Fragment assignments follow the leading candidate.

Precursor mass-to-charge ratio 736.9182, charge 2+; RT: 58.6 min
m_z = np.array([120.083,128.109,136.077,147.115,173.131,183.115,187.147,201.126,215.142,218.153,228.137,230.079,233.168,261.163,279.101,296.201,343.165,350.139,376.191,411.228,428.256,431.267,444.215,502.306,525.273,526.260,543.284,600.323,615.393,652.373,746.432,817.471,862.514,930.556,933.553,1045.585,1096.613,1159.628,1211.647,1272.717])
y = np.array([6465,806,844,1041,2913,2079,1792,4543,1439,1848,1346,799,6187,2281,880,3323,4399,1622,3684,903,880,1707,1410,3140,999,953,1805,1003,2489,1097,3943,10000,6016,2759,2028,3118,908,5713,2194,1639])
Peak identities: 147.12 y1, 173.13 a2, 183.12 b2-H2O, 187.15 internal TI-CO, 201.13 b2, 215.14 internal TI, 218.15 y2, 228.14 internal IN, 230.08 internal ND, 296.20 b3-H2O, 343.17 internal IND, 411.23 b4-NH3, 428.26 b4, 431.27 y4, 444.22 internal TIND, 502.31 y5, 525.27 b5-H2O, 526.26 b5-NH3, 543.28 b5, 615.39 y6, 746.43 y7, 817.47 y8, 930.56 y9, 1045.59 y10, 1159.63 y11, 1272.72 y12
Call: VTINDIAMIANVAK [almost certain]
Modified residues: none
Formula: C64H113N17O20S
Monoisotopic mass: 1471.8069 Da
Precursor error: +10.2 ppm
Share of listed intensity explained: 65%
Cleavages seen: 11 of 13
Order not fixed by the main ion series: V1-T2, N11-V12
Probable co-eluting peptide: FLDYAPITFVSAK (2+), giving 261.16 b2, 376.19 b3, 652.37 y6, 862.51 y8, 933.55 y9, 1096.61 y10, 1211.65 y11

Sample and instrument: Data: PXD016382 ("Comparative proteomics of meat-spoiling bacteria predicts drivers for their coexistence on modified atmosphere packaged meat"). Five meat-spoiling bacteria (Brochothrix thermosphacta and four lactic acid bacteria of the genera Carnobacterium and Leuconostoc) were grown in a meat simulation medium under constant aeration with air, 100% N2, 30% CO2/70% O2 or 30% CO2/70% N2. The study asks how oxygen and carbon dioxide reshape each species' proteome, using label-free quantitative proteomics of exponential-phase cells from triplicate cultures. Conditions of this sample: material: bacterial cells; medium: meat simulation medium; time: exponential growth phase. enzyme=trypsin. Run on Q Exactive HF-X, fragmented with HCD.